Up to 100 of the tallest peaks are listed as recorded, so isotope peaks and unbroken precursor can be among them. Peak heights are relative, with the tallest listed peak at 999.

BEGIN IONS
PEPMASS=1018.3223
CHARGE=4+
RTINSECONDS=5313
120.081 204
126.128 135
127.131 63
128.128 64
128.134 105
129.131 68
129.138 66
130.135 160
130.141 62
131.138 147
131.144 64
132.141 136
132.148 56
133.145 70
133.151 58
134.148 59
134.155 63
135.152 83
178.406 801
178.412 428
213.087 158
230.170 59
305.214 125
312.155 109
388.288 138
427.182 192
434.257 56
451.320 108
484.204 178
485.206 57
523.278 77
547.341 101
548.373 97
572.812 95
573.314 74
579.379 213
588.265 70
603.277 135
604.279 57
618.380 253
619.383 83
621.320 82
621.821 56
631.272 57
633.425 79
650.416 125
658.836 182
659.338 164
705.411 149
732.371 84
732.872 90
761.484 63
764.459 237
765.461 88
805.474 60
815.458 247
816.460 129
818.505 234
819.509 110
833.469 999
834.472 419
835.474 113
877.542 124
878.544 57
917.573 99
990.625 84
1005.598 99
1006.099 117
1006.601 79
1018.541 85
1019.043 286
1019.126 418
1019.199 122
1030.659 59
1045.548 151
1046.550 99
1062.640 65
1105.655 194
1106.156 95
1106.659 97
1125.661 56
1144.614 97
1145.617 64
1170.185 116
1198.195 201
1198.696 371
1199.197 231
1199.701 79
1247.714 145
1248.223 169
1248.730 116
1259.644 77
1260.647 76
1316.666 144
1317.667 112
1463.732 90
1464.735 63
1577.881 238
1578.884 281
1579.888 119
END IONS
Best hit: [+304.2071]-ELASQPDVDGFLVGGASLK[+304.2071]PEFVDIINAK[+304.2071]Q
P(correct): 0.99
Alternatives: n/a
PTMs: a TMTpro tag on the N-terminus, a TMTpro tag on K19 and a TMTpro tag on K29 | Precursor mass error: +1.1 ppm | Share of listed intensity explained: 65%
Ion assignments:
| m/z | ion |
|---|---|
| 833.469 | b5 |
| 834.472 | b5 isotope |
| 1198.696 | y17 2+ isotope |
| 1578.884 | y11 isotope |
| 618.380 | b3 |
| 815.458 | b5-H2O |
| 1577.881 | y11 |
| 764.459 | y4 |
| 1199.197 | y17 2+ 2nd isotope |
| 579.379 | y2 |
| 120.081 | F immonium |
| 1198.195 | y17 2+ |
| 1105.655 | y7 |
| 427.182 | internal PDVD |
| 484.204 | internal PDVDG |
| 130.135 | reporter |
| 213.087 | internal PD |
| 1045.548 | b7 |
| 705.411 | b4 |
| 131.138 | reporter |
| 1316.666 | b10 |
| 132.141 | reporter |
| 126.128 | reporter |
| 816.460 | b5-H2O isotope |
| 650.416 | y3 |
| 305.214 | tag ion |
| 877.542 | y5 |
| 1579.888 | y11 2nd isotope |
| 1006.099 | y12 2+ isotope |
| 835.474 | b5 2nd isotope |
| 1317.667 | b10 isotope |
| 312.155 | internal PDV |
| 128.134 | reporter |
| 547.341 | b2 |
| 1005.598 | y12 2+ |
| 1046.550 | b7 isotope |
| 1106.659 | y7 isotope |
| 1144.614 | b8 |
| 1463.732 | b11 |
| 765.461 | y4 isotope |
| 990.625 | y6 |
| 619.383 | b3 isotope |
| 135.152 | reporter |
| 1006.601 | y12 2+ 2nd isotope |
| 633.425 | internal SLK[+304.2071] |
| 1199.701 | y17 2+ 3rd isotope |
| 1259.644 | b9 |
| 1260.647 | b9 isotope |
| 133.145 | reporter |
| 588.265 | internal PEFVD |
| 129.131 | reporter |
| 129.138 | reporter |
| 1145.617 | b8 isotope |
| 131.144 | reporter |
| 128.128 | reporter |
| 127.131 | reporter |
| 1464.735 | b11 isotope |
| 134.155 | reporter |
| 130.141 | reporter |
| 805.474 | a5 |
| 134.148 | reporter |
| 133.151 | reporter |
| 485.206 | internal PDVDG isotope |
| 878.544 | y5 isotope |
| 631.272 | internal PDVDGF |
| 132.148 | reporter |
| 434.257 | b1 |

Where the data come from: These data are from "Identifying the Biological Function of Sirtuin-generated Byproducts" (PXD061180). The specimen is from Homo sapiens. The sample: strain: HCT116; material: cell lysate; extract: soluble fraction after 48-58 °C heat gradient; multiplexed treatments: water control, O-acetyl-ADP-ribose, ADP-ribose, nicotinamide, NAD, AMP (1 mM each). Digested with trypsin. Instrument used: Orbitrap Fusion Lumos. Fragmentation used: HCD.